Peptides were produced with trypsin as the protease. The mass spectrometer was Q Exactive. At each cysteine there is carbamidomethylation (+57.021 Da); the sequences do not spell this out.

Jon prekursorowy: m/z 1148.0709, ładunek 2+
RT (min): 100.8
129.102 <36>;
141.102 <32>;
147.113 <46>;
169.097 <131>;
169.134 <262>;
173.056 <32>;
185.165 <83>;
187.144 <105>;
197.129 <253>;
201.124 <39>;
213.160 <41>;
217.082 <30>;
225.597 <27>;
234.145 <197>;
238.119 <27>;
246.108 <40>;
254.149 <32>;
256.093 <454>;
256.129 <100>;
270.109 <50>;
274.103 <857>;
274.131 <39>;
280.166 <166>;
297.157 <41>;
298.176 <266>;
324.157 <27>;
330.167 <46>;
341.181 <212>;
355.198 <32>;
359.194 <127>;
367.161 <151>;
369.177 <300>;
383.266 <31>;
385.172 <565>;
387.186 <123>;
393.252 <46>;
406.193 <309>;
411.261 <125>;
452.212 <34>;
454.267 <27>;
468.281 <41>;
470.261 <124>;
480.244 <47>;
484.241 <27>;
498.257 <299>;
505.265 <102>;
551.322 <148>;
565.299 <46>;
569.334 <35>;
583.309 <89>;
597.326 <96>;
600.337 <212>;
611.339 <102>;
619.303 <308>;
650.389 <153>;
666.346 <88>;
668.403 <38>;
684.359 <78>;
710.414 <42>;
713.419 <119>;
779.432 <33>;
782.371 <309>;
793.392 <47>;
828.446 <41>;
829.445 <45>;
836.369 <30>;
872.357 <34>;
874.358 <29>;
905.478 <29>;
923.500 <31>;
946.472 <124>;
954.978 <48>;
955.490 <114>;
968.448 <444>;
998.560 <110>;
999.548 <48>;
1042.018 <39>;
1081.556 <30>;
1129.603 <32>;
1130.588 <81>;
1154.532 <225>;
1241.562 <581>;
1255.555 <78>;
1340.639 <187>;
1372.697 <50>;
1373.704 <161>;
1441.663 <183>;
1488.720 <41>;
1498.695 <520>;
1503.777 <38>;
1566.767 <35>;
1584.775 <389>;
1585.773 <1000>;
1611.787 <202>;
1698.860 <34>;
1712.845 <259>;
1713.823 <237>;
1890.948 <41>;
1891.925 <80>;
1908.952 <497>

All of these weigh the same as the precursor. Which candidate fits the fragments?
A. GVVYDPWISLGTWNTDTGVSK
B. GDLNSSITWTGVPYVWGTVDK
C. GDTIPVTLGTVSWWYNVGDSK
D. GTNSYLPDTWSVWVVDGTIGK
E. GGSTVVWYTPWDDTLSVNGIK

Answer: C

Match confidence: 0.99
Ion assignments: {"129.10": "y_1-H2O", "147.11": "y_1", "169.13": "internal PV-CO", "173.06": "b_2", "197.13": "internal PV", "201.12": "internal VT", "217.08": "internal DT", "234.15": "y_2", "246.11": "a_3", "256.09": "b_3-H2O", "274.10": "b_3", "280.17": "internal PVT-H2O", "298.18": "internal PVT", "330.17": "internal DTI", "359.19": "a_4", "369.18": "b_4-H2O", "387.19": "b_4", "406.19": "y_4", "411.26": "internal TIPV", "468.28": "internal PVTLG", "484.24": "b_5", "505.27": "y_5", "565.30": "b_6-H2O", "569.33": "internal PVTLGT", "583.31": "b_6", "619.30": "y_6", "666.35": "b_7-H2O", "684.36": "b_7", "779.43": "b_8-H2O", "782.37": "y_7", "946.47": "y_17-NH3 2+", "954.98": "y_17 2+", "968.45": "y_8", "1154.53": "y_9", "1241.56": "y_10", "1340.64": "y_11", "1441.66": "y_12", "1498.70": "y_13", "1611.79": "y_14", "1712.85": "y_15", "1890.95": "y_17-H2O", "1891.93": "y_17-NH3", "1908.95": "y_17"}